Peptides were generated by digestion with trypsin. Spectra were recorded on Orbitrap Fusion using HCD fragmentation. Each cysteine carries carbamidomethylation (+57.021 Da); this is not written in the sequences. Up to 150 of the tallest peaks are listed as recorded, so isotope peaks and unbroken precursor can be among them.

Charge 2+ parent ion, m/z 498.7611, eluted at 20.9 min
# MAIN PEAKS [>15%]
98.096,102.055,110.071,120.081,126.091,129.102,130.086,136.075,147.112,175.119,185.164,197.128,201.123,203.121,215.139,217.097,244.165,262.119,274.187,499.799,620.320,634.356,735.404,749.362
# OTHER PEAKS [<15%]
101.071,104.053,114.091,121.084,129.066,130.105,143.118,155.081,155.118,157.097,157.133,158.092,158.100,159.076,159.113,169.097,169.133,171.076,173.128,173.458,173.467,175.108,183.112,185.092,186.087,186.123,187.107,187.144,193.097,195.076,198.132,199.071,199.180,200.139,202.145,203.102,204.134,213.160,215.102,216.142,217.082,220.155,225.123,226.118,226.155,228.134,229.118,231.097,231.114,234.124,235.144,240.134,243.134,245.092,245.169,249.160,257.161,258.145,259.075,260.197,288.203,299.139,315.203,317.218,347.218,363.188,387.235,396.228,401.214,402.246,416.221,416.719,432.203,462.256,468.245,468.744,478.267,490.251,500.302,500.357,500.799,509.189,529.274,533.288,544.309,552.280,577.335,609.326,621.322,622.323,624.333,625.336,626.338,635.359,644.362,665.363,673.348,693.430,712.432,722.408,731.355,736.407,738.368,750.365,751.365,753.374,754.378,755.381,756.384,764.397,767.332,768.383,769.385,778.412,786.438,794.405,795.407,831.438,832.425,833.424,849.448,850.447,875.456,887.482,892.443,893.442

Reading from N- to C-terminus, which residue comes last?
Lysine, written K.

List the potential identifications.
FNTGVYAPK (confidence 99%)

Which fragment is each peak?
120.081 (Imm-F), 129.102 (y1-H2O), 136.075 (Imm-Y), 244.165 (y2), 147.112 (y1), 735.404 (y7), 262.119 (b2), 130.086 (y1-NH3), 634.356 (y6), 315.203 (y3), 478.267 (y4), 849.448 (y8), 736.407 (y7 M+1), 245.092 (b2-NH3), 832.425 (y8-NH3), 490.251 (p-NH3++), 121.084 (Imm-F M+1), 226.155 (y2-H2O), 240.134 (int. TGV-H2O), 416.221 (y8-H2O++), 850.447 (y8 M+1), 635.359 (y6 M+1), 258.145 (int. TGV), 234.124 (a2), 245.169 (y2 M+1), 577.335 (y5), 831.438 (y8-H2O), 416.719 (y8-H2O++ M+1), 833.424 (y8-NH3 M+1), 130.105 (y1-H2O M+1)